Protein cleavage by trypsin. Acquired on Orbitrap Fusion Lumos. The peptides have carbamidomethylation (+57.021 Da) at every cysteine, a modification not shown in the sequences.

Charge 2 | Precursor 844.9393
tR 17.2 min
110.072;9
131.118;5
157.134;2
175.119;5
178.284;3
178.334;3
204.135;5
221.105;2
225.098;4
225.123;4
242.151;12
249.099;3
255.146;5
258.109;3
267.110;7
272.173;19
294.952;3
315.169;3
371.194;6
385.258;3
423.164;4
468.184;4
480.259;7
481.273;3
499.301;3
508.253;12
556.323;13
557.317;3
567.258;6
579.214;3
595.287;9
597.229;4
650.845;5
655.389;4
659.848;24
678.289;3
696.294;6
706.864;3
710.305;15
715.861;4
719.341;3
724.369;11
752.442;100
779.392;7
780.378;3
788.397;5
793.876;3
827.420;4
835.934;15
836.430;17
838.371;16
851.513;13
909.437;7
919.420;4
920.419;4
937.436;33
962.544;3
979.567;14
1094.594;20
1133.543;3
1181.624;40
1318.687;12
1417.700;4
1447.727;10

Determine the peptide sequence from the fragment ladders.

In neutral form, the 2+ precursor at m/z 844.9393 has a mass of 1687.864 Da.

The y ladder begins at 19.018 (water plus a proton) and is read from the C-terminus:
y1 175.119: +156.101 = R
y2 272.173: +97.054 = P
y3 385.258: +113.085 = L/I
y4 499.301: +114.043 = N
y5 556.323: +57.022 = G
y6 655.389: +99.066 = V
y7 752.442: +97.053 = P
y8 851.513: +99.071 = V
y9 979.567: +128.054 = Q
y10 1094.594: +115.027 = D
y11 1181.624: +87.030 = S
y12 1318.687: +137.063 = H
y13 1447.727: +129.040 = E
Mass difference, last y ion to MH+: 241.14 = a gap that fits L/I + Q (order open)

b series, N-terminal residue first, counted from a proton (1.007):
b2 242.151: +241.144 = a gap that fits L/I + Q (order open)
b3 371.194: +129.043 = E
b4 508.253: +137.059 = H
b5 595.287: +87.034 = S
b6 710.305: +115.018 = D
b7 838.371: +128.066 = Q
b8 937.436: +99.065 = V
b10 1133.543: +196.107 = a gap that fits P + V (order open)
b 1417.700: +284.157 = a gap that fits Q + R (order open)
From the end of the b ladder to the whole peptide (MH+, less water): 253.16 = a gap that fits P + R (order open)

Sequence with mass gaps: {241.144}EHSDQVPVGNLPR. Read L as L or I.

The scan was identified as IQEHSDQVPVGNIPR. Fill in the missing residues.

- IQ: calculated 241.143, observed 241.144
Calculated mass 1687.864 Da; observed 1687.864 Da.

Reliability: 99%
Assigned peaks: 110.072 Imm-H, 175.119 y1, 225.098 internal-HS, 225.123 b2-NH3, 242.151 b2, 249.099 internal-EH-H2O, 255.146 y2-NH3, 258.109 internal-QE, 267.110 internal-EH, 272.173 y2, 371.194 b3, 385.258 y3, 468.184 internal-HSDQ, 480.259 a4, 499.301 y4, 508.253 b4, 556.323 y5, 595.287 b5, 650.845 y12-H2O(2+), 655.389 y6, 659.848 y12(2+), 710.305 b6, 715.861 y13-NH3(2+), 724.369 y13(2+), 752.442 y7, 779.392 y14-H2O(2+), 788.397 y14(2+), 835.934 prec-H2O(2+), 836.430 prec-NH3(2+), 838.371 b7, 851.513 y8, 909.437 a8, 919.420 b8-H2O, 920.419 b8-NH3, 937.436 b8, 962.544 y9-NH3, 979.567 y9, 1094.594 y10, 1133.543 b10, 1181.624 y11, 1318.687 y12, 1417.700 b13, 1447.727 y13